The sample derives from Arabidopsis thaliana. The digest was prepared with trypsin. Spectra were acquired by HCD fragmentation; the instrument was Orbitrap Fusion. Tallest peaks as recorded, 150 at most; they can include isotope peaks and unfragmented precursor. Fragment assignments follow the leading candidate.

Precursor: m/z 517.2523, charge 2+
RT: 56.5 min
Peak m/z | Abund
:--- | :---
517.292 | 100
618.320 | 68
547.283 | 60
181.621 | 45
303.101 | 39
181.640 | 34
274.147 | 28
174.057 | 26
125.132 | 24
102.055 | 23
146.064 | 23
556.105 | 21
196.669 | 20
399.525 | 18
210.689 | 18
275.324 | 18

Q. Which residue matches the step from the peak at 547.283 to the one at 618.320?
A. Observed 71.037, residue mass 71.037, matched to alanine (A).

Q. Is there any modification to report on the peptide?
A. Yes, it carries acetylation on the N-terminus.

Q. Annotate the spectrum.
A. 547.28 y5, 274.15 y5^2+, 618.32 y6 +A, 174.06 b1 +[Acetyl]-M, 303.10 b2 +E, 146.06 a1, 102.06 Imm-E

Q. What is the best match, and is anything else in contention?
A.
1. [Acetyl]-MEIAPSTSR	0.99

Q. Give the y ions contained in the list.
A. y5 and y6.